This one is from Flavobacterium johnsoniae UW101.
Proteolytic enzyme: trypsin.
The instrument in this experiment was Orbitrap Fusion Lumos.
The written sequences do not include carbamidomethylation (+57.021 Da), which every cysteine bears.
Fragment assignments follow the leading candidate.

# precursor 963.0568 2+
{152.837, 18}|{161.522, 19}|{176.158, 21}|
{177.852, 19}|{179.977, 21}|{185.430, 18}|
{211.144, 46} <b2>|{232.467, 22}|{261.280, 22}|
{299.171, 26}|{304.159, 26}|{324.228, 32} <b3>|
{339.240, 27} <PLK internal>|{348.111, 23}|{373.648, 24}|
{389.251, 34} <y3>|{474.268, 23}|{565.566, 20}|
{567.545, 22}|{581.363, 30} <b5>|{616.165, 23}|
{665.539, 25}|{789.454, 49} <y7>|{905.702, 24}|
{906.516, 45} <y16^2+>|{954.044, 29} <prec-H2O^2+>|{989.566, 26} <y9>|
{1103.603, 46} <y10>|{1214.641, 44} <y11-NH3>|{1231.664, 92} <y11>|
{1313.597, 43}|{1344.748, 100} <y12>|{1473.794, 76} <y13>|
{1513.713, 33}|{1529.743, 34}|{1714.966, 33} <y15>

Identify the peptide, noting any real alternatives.
IPLKEIQNTVSVVDITR, 99%

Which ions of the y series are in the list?
y3, y7, y9, y10, y11, y12, y13, y15 and y16.

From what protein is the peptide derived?
Uncharacterized protein (Fjoh_2059, A5FI83), residues 2382 to 2398.

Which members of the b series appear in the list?
b2, b3 and b5.